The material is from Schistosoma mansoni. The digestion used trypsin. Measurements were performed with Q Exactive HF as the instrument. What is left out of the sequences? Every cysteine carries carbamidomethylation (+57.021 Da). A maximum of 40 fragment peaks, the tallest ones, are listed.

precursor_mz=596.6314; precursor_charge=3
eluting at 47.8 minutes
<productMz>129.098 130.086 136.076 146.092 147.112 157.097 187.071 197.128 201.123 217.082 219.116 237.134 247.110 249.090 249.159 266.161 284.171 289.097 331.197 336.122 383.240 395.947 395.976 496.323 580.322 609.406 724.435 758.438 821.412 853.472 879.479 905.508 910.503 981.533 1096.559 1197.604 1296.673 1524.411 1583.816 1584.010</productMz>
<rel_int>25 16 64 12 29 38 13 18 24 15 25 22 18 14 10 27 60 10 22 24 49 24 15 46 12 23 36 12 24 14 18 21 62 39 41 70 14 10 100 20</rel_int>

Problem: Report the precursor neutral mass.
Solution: It comes to 1786.872 Da, via (m/z − 1.00728) × 3.

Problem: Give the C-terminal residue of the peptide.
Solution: Lysine [K].

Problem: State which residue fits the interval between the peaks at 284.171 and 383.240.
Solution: Peak-to-peak difference 99.069; matches valine (V), residue mass 99.068.

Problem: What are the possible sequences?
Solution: GVSTM[Oxidation]VTDAGEDLIVHK
Confidence: 99%
Alternative assignments: none close

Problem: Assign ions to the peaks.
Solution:
mz,ion
130.086,y1-NH3
147.112,y1
157.097,b2
187.071,DA internal
201.123,VT internal
217.082,TD internal
219.116,M[Oxidation]V-CO internal
237.134,VH internal
247.110,M[Oxidation]V internal
249.090,TM[Oxidation] internal
266.161,y2-H2O
284.171,y2
336.122,STM[Oxidation] internal
383.240,y3
496.323,y4
609.406,y5
724.435,y6
853.472,y7
910.503,y8
981.533,y9
1096.559,y10
1197.604,y11
1296.673,y12

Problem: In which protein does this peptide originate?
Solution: Caspase-3 (C4Q500), residues 183 to 199.